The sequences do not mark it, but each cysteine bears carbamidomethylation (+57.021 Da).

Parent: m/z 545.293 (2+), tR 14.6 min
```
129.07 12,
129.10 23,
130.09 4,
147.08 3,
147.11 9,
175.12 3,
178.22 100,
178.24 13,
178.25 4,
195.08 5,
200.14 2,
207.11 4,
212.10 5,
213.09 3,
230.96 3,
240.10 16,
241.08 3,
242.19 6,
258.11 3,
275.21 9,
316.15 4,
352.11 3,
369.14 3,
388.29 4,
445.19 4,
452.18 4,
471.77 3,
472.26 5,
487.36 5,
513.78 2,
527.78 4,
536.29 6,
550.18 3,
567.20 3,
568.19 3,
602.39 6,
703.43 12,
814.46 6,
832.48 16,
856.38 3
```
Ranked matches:
* EQETDVLKK (confident)
Elemental formula: C46H80N12O18
Monoisotopic mass: 1088.5714 Da
Cleavages seen: 7 of 8
Order not shown by the fragments: E1-Q2
Peak assignments: y1-H2O 129.10, y1-NH3 130.09, y1 147.11, b2-H2O 240.10, b2-NH3 241.08, b2 258.11, y2 275.21, int. TDV 316.15, b3-H2O 369.14, y3 388.29, int. ETDV 445.19, y8-H2O(2+) 471.77, y8-NH3(2+) 472.26, y4 487.36, parent-H2O(2+) 536.29, y5 602.39, y6 703.43, y7-H2O 814.46, y7 832.48

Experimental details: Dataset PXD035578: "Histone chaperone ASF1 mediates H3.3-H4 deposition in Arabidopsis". The specimen is from Arabidopsis thaliana. The sample: strain: Col-0; method: IP-MS, 140 min gradient, Orbitrap. Digested with trypsin. For these spectra the fragmentation method was HCD.